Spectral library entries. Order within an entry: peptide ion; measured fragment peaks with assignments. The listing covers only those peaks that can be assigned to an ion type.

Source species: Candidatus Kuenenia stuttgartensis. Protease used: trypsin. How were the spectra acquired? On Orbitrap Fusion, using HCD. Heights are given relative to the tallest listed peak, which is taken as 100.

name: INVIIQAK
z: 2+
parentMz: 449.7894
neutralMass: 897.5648
masses: [785.492,768.466,671.449,572.380,459.295,440.289,355.236,346.210,329.184,328.199,327.205,313.189,310.178,242.151,228.136,218.151,214.120,213.161,211.109,200.141,186.125,185.166,147.114,129.103]
heights: [40,9,32,48,72,6,10,27,25,18,50,10,9,19,100,25,15,16,20,85,15,15,10,18]
annotation: ["y7+","y7-NH3+","y6+","y5+","y4+","b4+","internal IIQ","y3+","y3-NH3+","y3-H2O+","b3+","internal IQA","b3-NH3+","internal IQ","b2+","y2+","internal NV","internal VI","b2-NH3+","a2+","internal NV-CO","internal VI-CO","y1+","y1-H2O+"]
How sure: 0.99